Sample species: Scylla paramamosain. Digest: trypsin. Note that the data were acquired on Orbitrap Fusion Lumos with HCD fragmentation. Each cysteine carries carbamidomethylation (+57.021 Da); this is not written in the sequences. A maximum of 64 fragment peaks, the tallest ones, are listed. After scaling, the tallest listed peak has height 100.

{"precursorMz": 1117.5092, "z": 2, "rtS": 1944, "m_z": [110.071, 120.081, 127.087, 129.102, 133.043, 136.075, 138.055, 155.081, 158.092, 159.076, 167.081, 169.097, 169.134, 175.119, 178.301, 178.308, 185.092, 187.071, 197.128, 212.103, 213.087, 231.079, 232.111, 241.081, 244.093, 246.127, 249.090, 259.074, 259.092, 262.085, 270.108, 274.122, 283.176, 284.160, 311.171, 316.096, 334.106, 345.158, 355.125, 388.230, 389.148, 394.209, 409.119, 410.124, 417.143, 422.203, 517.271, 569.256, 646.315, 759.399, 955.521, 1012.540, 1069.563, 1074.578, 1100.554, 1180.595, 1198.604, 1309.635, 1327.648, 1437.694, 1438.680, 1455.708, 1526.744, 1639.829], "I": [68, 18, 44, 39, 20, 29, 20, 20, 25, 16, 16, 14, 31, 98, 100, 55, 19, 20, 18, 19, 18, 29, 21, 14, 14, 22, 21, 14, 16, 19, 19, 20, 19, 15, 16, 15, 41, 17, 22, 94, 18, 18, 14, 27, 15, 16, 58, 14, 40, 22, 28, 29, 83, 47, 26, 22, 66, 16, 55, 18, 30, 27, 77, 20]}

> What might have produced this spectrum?
GEM(+15.99)TCLAQEEGGPVIEEGGVR (confident, 99%)

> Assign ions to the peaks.
127.087 [int. GP-CO]; 133.043 [imm(C(cam))]; 155.081 [int. GP]; 158.092 [y1-NH3]; 159.076 [a2]; 169.134 [int. PV-CO]; 175.119 [y1]; 187.071 [b2]; 197.128 [int. PV]; 212.103 [int. GGP]; 231.079 [int. M(+15.99)T-H2O]; 241.081 [int. EE-H2O]; 244.093 [int. EGG]; 246.127 [int. CL-CO]; 249.090 [int. M(+15.99)T]; 259.092 [int. EE]; 262.085 [int. TC]; 270.108 [b3-CH4SO]; 274.122 [int. CL]; 311.171 [int. GGPV]; 316.096 [b3-H2O]; 334.106 [b3]; 345.158 [int. CLA]; 388.230 [y4]; 409.119 [int. M(+15.99)TC]; 417.143 [b4-H2O]; 517.271 [y5]; 646.315 [y6]; 759.399 [y7]; 955.521 [y9]; 1012.540 [y10]; 1069.563 [y11]; 1180.595 [y12-H2O]; 1198.604 [y12]; 1309.635 [y13-H2O]; 1327.648 [y13]; 1437.694 [y14-H2O]; 1438.680 [y14-NH3]; 1455.708 [y14]; 1526.744 [y15]; 1639.829 [y16]

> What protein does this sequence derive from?
asparaginase (O3P69_004645, A0AAW0UAH9), residues 406 to 426.